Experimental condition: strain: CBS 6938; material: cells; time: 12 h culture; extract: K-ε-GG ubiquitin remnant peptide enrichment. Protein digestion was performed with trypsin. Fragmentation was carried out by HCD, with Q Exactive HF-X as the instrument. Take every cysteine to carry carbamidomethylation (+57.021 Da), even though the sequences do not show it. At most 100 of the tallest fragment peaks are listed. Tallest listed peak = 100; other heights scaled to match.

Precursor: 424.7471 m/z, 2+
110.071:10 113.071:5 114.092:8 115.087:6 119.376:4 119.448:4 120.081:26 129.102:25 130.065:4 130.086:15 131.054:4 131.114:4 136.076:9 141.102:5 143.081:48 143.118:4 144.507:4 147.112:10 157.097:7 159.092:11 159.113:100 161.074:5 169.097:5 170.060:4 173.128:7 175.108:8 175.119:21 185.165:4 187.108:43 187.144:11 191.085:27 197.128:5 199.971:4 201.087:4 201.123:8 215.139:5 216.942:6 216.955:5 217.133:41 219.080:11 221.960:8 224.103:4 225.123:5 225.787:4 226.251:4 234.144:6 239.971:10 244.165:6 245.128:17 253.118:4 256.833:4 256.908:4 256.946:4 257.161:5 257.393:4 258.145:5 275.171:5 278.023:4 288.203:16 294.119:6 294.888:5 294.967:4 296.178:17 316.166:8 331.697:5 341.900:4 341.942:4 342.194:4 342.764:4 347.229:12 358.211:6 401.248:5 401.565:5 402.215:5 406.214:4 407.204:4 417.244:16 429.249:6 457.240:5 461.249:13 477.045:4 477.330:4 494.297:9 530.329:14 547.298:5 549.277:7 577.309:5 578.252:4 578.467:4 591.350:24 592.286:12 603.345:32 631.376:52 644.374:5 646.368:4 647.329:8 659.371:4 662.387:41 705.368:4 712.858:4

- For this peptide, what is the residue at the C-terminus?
  Lysine [K].

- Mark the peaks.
  147.112 y1 +K; 234.144 y2 +S; 347.229 y3 +L; 494.297 y4 +F; 591.350 y5 +P; 296.178 y5(2+); 662.387 y6 +A; 331.697 y6(2+); 187.108 b2 +SV; 258.145 b3 +A; 129.102 y1-H2O; 130.086 y1-NH3; 644.374 y6-H2O; 169.097 b2-H2O; 159.113 a2; 316.166 int(APF); 358.211 int(PFL); 429.249 int(APFL); 120.081 immonium F

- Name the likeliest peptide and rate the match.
  SVAPFLSK (almost certain)